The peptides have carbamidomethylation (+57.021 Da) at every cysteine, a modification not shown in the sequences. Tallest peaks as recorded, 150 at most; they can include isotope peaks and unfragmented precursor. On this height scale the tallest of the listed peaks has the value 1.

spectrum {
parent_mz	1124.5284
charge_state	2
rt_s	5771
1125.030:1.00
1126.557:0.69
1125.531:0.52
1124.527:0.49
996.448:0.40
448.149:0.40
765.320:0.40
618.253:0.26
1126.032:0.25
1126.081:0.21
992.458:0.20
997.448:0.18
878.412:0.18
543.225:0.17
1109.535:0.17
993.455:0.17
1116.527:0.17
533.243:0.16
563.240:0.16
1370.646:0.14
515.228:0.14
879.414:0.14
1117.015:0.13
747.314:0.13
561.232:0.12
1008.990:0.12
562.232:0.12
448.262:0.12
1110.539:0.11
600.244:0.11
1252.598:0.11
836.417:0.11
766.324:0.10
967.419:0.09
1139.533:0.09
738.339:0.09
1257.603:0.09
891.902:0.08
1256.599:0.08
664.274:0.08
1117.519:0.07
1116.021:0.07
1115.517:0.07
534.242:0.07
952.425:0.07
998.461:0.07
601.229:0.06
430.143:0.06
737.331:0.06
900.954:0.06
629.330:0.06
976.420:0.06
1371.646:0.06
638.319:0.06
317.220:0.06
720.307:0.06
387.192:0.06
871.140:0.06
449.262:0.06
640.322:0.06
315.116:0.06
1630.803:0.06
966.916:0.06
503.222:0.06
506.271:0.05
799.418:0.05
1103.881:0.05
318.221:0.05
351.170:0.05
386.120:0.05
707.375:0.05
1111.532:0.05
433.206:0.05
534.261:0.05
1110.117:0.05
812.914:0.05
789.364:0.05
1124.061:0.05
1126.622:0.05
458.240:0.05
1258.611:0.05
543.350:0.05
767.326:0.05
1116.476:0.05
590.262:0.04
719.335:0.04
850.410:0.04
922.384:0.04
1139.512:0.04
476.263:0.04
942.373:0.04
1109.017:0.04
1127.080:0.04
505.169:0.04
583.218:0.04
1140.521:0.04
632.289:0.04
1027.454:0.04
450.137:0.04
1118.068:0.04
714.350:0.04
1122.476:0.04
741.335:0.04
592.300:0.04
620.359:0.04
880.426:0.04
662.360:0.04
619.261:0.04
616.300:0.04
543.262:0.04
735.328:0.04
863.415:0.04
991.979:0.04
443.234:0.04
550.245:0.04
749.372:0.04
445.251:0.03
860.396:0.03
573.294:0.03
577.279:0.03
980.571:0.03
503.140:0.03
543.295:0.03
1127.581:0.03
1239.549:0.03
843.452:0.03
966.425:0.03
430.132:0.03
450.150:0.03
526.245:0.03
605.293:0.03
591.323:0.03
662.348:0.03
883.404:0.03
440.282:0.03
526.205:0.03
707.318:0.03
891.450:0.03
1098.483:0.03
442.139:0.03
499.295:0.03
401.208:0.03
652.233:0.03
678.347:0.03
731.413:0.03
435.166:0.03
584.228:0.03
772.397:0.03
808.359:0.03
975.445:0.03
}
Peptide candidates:
1. CATDLGFLNFICESTAMAVK (99%)
Modifications: only the fixed ones | Elemental formula: C97H154N24O31S3 | Mass error: +2.2 ppm | Order not shown by the fragments: C1-A2, T3-D4, S14-A16, A18-K20
Matched peaks:
ion	m/z
b3-H2O	315.116
y3	317.220
b4-H2O	430.143
internal DLGF	433.206
b4	448.149
y4	448.262
y4 13C	449.262
b5-H2O	543.225
b5	561.232
a6	590.262
b6-H2O	600.244
b6	618.253
b6 13C	619.261
y7	707.375
a7	737.331
b7-H2O	747.314
b7	765.320
b7 13C	766.324
b7 13C2	767.326
y8	836.417
a8	850.410
b8-H2O	860.396
b8	878.412
b8 13C	879.414
y16++	900.954
b9	992.458
b9 13C	993.455
y9	996.448
y9 13C	997.448
y18++	1008.990
y10	1109.535
y10 13C	1110.539
precursor-H2O++	1115.517
precursor-H2O++ 13C	1116.021
precursor-H2O++ 13C2	1116.527
b10-NH3	1122.476
precursor++	1124.527
precursor++ 13C	1125.030
precursor++ 13C2	1125.531
precursor++ 13C3	1126.032
b10	1139.512
b10 13C	1140.521
b11	1252.598
y11	1256.599
y11 13C	1257.603
y11 13C2	1258.611
y12	1370.646
y12 13C	1371.646
y14	1630.803

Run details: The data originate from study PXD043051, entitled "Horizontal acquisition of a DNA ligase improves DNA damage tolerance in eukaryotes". The sample was obtained from Adineta vaga. Sample conditions: material: whole animal soluble protein extract. Enzyme used for proteolysis: trypsin. Acquired on timsTOF Pro.